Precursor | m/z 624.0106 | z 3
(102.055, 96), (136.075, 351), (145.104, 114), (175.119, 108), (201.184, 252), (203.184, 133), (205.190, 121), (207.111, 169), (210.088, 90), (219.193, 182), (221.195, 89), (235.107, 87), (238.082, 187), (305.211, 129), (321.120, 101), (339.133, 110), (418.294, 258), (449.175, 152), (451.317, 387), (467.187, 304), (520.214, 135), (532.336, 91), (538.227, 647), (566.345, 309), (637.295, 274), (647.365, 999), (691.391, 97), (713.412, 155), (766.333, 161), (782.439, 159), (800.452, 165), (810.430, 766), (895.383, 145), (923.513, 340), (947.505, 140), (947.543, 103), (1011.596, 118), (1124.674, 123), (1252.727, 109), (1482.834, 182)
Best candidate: [iTRAQ8plex]-LNDYIFSFDK[iTRAQ8plex]
Est. probability: 0.99
Other possibilities: none
Formula: C74[13C]14H132N18[15N]2O24 | Calculated monoisotopic mass: 1869.0134 Da | Mass error: -1.8 ppm | Bond coverage: 9 of 9 | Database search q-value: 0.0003 | Protein match: Arginine--tRNA ligase, cytoplasmic (WWC1, A0ABI7YVE8) | Organism: Felis catus | Precursor neutral mass: 1869.010 Da | Order not fixed by the main ion series: none
Peak assignments: b3 = 647.365, b4 = 810.430, y1 = 451.317, immonium Y = 136.075, b5 = 923.513, y2 = 566.345, b1 = 418.294, int(FS-CO) = 207.111, y4 = 800.452, y4-H2O = 782.439, y3 = 713.412, y5 = 947.505, whole tag = 305.211, b2 = 532.336, int(FS) = 235.107

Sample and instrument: The sample comes from Felis catus. The sample: time: 7 days post-infection. Cleavage enzyme: trypsin. Instrument used: TripleTOF 5600.